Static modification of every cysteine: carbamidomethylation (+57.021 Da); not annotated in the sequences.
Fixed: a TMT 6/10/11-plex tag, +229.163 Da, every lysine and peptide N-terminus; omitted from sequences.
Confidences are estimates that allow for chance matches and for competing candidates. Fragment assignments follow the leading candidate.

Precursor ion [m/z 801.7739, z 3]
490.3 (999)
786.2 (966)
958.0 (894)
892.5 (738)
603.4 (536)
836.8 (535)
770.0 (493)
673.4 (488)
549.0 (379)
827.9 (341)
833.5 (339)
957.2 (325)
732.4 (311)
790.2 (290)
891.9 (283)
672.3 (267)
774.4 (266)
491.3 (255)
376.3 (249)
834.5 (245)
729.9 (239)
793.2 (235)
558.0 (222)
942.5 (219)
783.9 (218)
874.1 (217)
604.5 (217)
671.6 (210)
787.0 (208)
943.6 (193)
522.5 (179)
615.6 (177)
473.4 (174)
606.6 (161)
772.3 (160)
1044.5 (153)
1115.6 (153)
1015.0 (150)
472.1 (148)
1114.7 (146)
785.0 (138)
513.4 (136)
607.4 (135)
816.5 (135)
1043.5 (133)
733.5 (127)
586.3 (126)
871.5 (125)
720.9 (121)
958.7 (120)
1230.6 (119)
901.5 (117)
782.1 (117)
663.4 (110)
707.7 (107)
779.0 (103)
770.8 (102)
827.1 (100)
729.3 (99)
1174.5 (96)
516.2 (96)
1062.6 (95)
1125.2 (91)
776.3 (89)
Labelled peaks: y1 (376.3) | y2 (490.3) | y3 (603.4) | y4 (732.4) | y5 (833.5) | y8 (1174.5) | b6 (871.5) | b7 (942.5) | b8 (1043.5) | b9 (1114.7) | b9^2 (558.0) | b10^2 (615.6) | b12^2 (729.9) | b13^2 (786.2) | b14^2 (836.8) | b16^2 (958.0) | y5-NH3 (816.5) | b9-H2O^2 (549.0) | y2 iso1 (491.3) | y3 iso1 (604.5) | y4 iso1 (733.5)
Best hit: QALEEAATADLDITEINK (prob. 0.99)
Modified residues: only the fixed ones; Theoretical neutral mass: 2402.2946 Da; Error: +2.2 ppm; Intensity explained: 46%; Bond coverage: 11 of 17; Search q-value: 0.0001; Order taken from the database: Q1-A6, L11-D12

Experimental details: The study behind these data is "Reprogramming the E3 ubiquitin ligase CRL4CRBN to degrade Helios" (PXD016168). The sample derives from Homo sapiens. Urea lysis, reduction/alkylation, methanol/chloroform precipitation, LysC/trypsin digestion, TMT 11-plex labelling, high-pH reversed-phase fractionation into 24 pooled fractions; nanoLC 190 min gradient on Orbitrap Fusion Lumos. The sample: run type: fraction series; strain: Jurkat; material: cells; health: T-cell acute lymphoblastic leukemia cell line; time: 4 hours; tmt channels: vehicle (DMSO) x3, ALV1 1 µM, ALV2 1 µM; fraction: 3. Enzyme: trypsin. Recorded with CID fragmentation (instrument: Orbitrap Fusion Lumos). Fragment tolerance: 0.5 m/z.